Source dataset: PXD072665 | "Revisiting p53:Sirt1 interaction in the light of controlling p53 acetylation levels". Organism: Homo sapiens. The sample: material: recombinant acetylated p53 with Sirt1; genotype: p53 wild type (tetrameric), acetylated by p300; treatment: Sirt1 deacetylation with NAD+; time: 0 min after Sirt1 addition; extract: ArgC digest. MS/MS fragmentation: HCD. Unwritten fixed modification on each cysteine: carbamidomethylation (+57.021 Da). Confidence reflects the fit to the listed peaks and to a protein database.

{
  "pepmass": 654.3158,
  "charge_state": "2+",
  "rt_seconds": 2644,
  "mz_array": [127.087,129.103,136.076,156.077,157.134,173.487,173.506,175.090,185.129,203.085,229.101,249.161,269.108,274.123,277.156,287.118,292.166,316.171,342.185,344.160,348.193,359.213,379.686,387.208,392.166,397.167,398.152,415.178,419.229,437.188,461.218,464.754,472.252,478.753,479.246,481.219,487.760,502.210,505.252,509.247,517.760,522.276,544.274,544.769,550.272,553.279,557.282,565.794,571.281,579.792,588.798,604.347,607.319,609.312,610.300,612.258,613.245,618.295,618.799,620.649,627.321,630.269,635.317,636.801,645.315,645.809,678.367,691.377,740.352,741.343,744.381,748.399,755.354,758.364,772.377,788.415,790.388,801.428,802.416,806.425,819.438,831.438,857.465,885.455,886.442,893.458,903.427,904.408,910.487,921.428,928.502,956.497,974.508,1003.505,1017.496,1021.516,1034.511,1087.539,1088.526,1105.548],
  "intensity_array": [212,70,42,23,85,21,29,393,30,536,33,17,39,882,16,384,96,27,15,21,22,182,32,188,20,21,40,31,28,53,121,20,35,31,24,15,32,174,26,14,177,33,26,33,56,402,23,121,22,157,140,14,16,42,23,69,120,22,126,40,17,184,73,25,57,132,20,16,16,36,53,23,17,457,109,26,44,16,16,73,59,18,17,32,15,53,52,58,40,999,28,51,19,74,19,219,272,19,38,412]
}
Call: AMAIYKQSQHM
P(correct): 99%
Lower-ranked matches: none found
Modifications: none | Elemental formula: C56H90N16O16S2 | Calculated monoisotopic mass: 1306.6162 Da | Error: +0.6 ppm | Share of listed intensity explained: 81% | Organism: Homo sapiens | Neutral mass: 1306.617 Da | Order taken from the database: none
Fragment matches:
136.076  immonium Y
157.134  internal AI-CO
175.090  a2
185.129  internal AI
203.085  b2
249.161  internal IY-CO
269.108  y2-H2O
274.123  b3
277.156  internal IY
287.118  y2
292.166  internal YK
316.171  internal MAI
344.160  internal QSQ
348.193  internal AIY
359.213  a4
379.686  y6(2+)
387.208  b4
397.167  y3-H2O
398.152  y3-NH3
415.178  y3
461.218  y7(2+)
472.252  internal KQSQ
481.219  internal QSQH
502.210  y4
509.247  y8-NH3(2+)
517.760  y8(2+)
522.276  a5
544.274  y9-H2O(2+)
544.769  y9-NH3(2+)
550.272  b5
553.279  y9(2+)
571.281  b10-NH3(2+)
579.792  b10(2+)
612.258  y5-H2O
613.245  y5-NH3
618.799  y10(2+)
630.269  y5
645.315  precursor-H2O(2+)
645.809  precursor-NH3(2+)
678.367  b6
740.352  y6-H2O
741.343  y6-NH3
758.364  y6
788.415  b7-H2O
806.425  b7
893.458  b8
904.408  y7-NH3
921.428  y7
1003.505  b9-H2O
1017.496  y8-NH3
1021.516  b9
1034.511  y8
1087.539  y9-H2O
1088.526  y9-NH3
1105.548  y9